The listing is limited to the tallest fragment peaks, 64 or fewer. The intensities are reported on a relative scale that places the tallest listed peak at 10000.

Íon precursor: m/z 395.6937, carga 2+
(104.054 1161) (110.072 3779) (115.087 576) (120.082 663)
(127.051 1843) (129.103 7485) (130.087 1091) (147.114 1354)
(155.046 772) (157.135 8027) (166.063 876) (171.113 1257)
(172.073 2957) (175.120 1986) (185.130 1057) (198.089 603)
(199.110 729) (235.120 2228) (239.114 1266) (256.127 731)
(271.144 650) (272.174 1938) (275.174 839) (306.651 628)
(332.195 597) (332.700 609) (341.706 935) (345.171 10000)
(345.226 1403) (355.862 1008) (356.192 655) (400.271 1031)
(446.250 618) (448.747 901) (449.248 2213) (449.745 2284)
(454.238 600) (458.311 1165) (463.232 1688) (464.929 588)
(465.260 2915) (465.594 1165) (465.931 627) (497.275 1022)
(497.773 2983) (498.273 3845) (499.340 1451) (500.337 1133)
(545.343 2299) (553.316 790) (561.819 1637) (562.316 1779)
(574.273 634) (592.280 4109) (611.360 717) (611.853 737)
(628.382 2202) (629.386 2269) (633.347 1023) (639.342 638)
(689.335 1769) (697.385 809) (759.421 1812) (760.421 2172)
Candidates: {"TPEMNAK": "99%"}
Backbone bonds with an ion: 5 of 6 | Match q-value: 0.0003 | Specificity: one end was not made by the enzyme | Stretches of unproven order: N5-A6
Assigned peaks: y(6) 2+ = 345.171, y(1)-H2O = 129.103, y(5) = 592.280, y(6) = 689.335, y(4) = 463.232, y(1) = 147.114, a(2) = 171.113, imm. M = 104.054, y(1)-NH3 = 130.087, b(2) = 199.110, y(5)-H2O = 574.273, y(3) = 332.195

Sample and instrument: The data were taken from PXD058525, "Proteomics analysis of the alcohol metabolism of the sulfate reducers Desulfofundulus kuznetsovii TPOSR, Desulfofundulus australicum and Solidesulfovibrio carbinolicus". Conditions of this sample: material: cells; genotype: wild type; treatment: electron donor: ethanol; dose: 20 mM; medium: sulfate basal medium with cobalt and vitamin B12; time: mid-exponential phase. enzyme=trypsin. Note that the data were acquired on Orbitrap Exploris 480 with HCD fragmentation.